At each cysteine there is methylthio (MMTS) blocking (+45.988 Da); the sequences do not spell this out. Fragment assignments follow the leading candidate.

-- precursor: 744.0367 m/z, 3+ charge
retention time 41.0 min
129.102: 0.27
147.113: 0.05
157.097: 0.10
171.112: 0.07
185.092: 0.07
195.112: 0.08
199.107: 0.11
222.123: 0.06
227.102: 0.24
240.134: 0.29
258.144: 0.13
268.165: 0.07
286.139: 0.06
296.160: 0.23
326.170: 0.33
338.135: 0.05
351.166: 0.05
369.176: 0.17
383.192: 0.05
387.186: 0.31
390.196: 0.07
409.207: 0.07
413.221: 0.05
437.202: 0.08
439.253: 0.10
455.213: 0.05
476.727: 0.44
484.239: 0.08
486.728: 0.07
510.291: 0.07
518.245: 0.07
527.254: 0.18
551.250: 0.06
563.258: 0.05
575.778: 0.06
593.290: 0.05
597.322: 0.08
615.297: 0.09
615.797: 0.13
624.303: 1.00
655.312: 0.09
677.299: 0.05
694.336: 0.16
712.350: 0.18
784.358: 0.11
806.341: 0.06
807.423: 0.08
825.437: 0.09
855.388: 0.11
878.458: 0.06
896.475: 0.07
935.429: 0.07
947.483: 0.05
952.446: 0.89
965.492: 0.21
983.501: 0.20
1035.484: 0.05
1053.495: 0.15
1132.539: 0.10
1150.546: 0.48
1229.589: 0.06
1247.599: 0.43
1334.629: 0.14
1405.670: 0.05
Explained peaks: 147.113: y1, 390.196: y3, 527.254: y4, 655.312: y5, 784.358: y6, 855.388: y7, 952.446: y8, 476.727: y8²⁺, 1053.495: y9, 1150.546: y10, 575.778: y10²⁺, 1247.599: y11, 624.303: y11²⁺, 1334.629: y12, 1405.670: y13, 258.144: b2, 387.186: b3, 484.239: b4, 712.350: b6, 825.437: b7, 413.221: b7²⁺, 896.475: b8, 983.501: b9, 129.102: y1-H2O, 935.429: y8-NH3, 1035.484: y9-H2O, 518.245: y9-H2O²⁺, 1132.539: y10-H2O, 1229.589: y11-H2O, 615.297: y11-H2O²⁺, 615.797: y11-NH3²⁺, 240.134: b2-H2O, 369.176: b3-H2O, 185.092: b3-H2O²⁺, 694.336: b6-H2O, 807.423: b7-H2O, 878.458: b8-H2O, 965.492: b9-H2O, 171.112: int PT-CO, 195.112: int PP, 199.107: int PT, 227.102: int EP, 296.160: int PPT, 326.170: int PEV, 383.192: int SPPT, 439.253: int PEVI, 455.213: int EPEV, 510.291: int PEVIA, 563.258: int PAEQH, 593.290: int PPTPAE, 597.322: int PEVIAS, 677.299: int PAEQHN
Top hit: EKEPEVIASPPTPAEQHNEK - firm, 99%
Chemical formula: C96H152N26O35; Monoisotopic mass: 2229.0913 Da; Precursor error: -1.4 ppm; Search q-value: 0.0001; Species: Marchantia polymorpha; Neutral mass: 2229.088 Da; Residues whose order the peaks leave open: E1-K2, E5-V6, N18-E19

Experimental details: The origin of the sample is Marchantia polymorpha. Enzyme: trypsin. Mass spectrometer Orbitrap Exploris 480, fragmentation HCD.